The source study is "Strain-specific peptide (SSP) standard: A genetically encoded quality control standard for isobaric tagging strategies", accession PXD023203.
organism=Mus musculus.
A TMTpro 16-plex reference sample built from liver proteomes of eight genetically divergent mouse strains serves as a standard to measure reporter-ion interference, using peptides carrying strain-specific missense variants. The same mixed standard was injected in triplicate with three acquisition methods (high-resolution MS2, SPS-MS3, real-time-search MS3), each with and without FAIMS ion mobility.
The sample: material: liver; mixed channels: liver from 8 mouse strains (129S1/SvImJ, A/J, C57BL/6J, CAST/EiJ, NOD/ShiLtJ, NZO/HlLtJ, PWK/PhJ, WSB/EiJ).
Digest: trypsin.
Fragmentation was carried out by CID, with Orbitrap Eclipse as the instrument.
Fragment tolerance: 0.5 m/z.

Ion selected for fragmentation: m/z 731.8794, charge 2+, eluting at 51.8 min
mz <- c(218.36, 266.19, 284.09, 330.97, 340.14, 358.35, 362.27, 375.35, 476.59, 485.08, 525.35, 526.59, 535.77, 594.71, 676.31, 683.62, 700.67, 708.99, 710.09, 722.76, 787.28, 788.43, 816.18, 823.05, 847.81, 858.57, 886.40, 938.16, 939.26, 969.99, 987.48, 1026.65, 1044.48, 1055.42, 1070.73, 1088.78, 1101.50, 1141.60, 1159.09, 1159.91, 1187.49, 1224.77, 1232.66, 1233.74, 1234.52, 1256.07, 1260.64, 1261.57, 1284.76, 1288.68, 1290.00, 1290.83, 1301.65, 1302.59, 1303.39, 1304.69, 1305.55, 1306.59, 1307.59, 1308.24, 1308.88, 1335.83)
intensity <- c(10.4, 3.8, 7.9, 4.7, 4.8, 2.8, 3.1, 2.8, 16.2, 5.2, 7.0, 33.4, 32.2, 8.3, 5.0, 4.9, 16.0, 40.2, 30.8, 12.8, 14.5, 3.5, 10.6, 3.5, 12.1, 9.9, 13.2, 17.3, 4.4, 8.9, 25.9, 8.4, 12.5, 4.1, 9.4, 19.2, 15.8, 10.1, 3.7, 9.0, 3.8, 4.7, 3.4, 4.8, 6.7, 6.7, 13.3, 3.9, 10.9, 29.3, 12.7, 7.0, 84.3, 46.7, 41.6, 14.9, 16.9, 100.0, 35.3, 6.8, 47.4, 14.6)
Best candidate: (tmtpro)-GYS(fo)FVTTAER
Confidence in the match: fairly confident, 90%
PTMs: a TMTpro tag on the N-terminus and formylation on S3; Chemical formula: C59[13C]7H100N14[15N]2O21; Error: +1.2 ppm; Explained intensity: 18%; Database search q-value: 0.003; Neutral mass: 1461.744 Da; Order taken from the database: S3-F4, A8-E9
Peak assignments:
m/z 375.35: y3
m/z 676.31: y6
m/z 1101.50: y9
m/z 362.27: b1
m/z 525.35: b2
m/z 787.28: b4
m/z 886.40: b5
m/z 987.48: b6
m/z 1088.78: b7
m/z 1288.68: b9
m/z 1141.60: b8-H2O
m/z 1260.64: a9
m/z 722.76: p-H2O(2+)
m/z 788.43: b4 isotope